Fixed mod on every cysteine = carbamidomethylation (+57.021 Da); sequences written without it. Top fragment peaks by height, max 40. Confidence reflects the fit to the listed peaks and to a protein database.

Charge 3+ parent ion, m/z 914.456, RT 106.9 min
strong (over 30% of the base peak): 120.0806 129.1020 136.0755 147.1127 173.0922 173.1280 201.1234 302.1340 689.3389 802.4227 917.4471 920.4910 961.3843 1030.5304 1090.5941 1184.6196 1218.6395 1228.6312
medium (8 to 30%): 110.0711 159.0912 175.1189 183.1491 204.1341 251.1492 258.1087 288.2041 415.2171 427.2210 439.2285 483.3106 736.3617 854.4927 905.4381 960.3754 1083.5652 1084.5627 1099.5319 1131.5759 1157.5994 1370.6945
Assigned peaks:
* 173.09 = b2
* 175.12 = y1
* 302.13 = b3
* 415.22 = b4
* 427.22 = int(PTLD)
* 689.34 = y6
* 736.36 = y13++
* 802.42 = y7
* 917.45 = y8
* 1030.53 = y9
* 1131.58 = y10
* 1228.63 = y11
Top hit: TAELPLDKESVSENPTLDLPCSIGR - firm, 99%
Share of listed intensity explained: 36% | Backbone bonds with an ion: 11 of 24 | From protein: Metal-response element-binding transcription factor 2 (Mtf2, Q02395) | Residues: 417-441 | Taxon: Mus musculus | Observed mass: 2740.346 Da | Order not fixed by the main ion series: T1-A2, P5-S12, E13-N14, P20-G24

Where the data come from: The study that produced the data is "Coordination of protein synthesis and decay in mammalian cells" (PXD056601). organism=Mus musculus. The protein sample was treated with trypsin for digestion. Fragment spectra were generated by HCD and measured on Orbitrap Exploris 480.